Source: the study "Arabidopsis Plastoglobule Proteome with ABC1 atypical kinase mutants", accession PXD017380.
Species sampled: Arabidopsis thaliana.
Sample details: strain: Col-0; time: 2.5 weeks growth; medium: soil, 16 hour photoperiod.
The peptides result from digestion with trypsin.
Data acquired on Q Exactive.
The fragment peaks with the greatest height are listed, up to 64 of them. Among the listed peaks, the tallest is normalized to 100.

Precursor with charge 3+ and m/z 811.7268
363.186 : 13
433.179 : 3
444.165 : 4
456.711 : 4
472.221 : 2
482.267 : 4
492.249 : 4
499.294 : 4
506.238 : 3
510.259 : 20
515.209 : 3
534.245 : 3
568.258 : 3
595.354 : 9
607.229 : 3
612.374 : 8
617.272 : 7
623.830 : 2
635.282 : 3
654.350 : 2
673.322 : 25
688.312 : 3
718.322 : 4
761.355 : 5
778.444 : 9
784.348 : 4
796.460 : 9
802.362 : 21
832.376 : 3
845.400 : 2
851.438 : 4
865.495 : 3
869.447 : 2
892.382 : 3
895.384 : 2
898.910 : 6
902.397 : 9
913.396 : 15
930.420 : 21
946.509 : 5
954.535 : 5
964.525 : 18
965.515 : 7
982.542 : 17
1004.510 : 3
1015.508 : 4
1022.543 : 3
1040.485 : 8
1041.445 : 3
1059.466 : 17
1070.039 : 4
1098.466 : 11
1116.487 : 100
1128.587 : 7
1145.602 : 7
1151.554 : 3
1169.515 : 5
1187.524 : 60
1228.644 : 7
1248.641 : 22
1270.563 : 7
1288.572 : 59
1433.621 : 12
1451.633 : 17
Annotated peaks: {"363.186": "y3 +TDK", "510.259": "y4 +F", "673.322": "y5 +Y", "802.362": "y6 +E", "930.420": "y7 +Q", "1059.466": "y8 +E", "1116.487": "y9 +G", "1187.524": "y10 +A", "1288.572": "y11 +T", "1451.633": "y12 +Y", "612.374": "b6", "796.460": "b8 +PS", "982.542": "b9 +W", "1145.602": "b10 +Y", "492.249": "y4-H2O", "784.348": "y6-H2O", "913.396": "y7-NH3", "456.711": "y7-H2O²⁺", "1041.445": "y8-H2O", "1098.466": "y9-H2O", "1169.515": "y10-H2O", "1270.563": "y11-H2O", "1433.621": "y12-H2O", "902.397": "y15-H2O²⁺", "1151.554": "y20-H2O²⁺", "595.354": "b6-NH3", "778.444": "b8-H2O", "964.525": "b9-H2O", "965.515": "b9-NH3", "1128.587": "b10-NH3", "1228.644": "b11-H2O", "472.221": "int. TPSW", "635.282": "int. PSWYT"}
Candidate peptides:
  IGILNTPSWYTAGEQEYFTDK, firm, 99%
Molecular formula: C112H161N25O36
Cleavages seen: 12 of 20
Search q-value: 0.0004
Stretches of unproven order: I1-T6, P7-S8, T19-K21